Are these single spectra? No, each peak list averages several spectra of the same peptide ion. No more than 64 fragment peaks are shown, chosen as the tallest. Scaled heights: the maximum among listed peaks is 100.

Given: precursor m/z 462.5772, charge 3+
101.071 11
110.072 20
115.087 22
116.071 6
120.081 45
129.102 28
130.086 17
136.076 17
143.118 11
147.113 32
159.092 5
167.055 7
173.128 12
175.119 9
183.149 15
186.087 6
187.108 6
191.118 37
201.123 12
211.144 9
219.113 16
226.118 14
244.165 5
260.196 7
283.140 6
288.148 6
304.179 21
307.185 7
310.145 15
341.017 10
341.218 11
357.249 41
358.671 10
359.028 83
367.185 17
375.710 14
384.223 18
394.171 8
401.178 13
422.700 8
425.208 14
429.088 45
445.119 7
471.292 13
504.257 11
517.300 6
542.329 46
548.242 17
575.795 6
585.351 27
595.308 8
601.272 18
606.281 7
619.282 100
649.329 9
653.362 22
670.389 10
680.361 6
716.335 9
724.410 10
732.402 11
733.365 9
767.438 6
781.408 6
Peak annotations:
y_1 +K: 147.11
y_2 +L: 260.20
y_3 +P: 357.25
y_4 +N: 471.29
y_5 +A: 542.33
y_6 +Q: 670.39
y_7 +P: 767.44
y_7^2: 384.22
b_2 +AF: 219.11
b_4 +RE: 504.26
b_5 +D: 619.28
b_5^2: 310.15
b_6 +P: 716.34
b_6^2: 358.67
b_7^2 +Q: 422.70
y_1-H2O: 129.10
y_1-NH3: 130.09
y_6-NH3: 653.36
y_7-NH3^2: 375.71
y_10-NH3^2: 575.80
y_11-NH3^2: 649.33
b_5-H2O: 601.27
a_2: 191.12
int. PL-CO: 183.15
int. AN: 186.09
int. PL: 211.14
int. PQ: 226.12
int. ANP: 283.14
int. FR: 304.18
int. RED: 401.18
int. FRED: 548.24
imm. Q: 101.07
imm. F: 120.08
Match: AFREDPQANPLK
Chance of being right: 0.99
Elemental formula: C61H96N18O19
Calculated mass: 1384.7099 Da
Backbone bonds with an ion: 9 of 11
Organism: Escherichia coli

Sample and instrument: Derived from Escherichia coli. Fragmentation = HCD.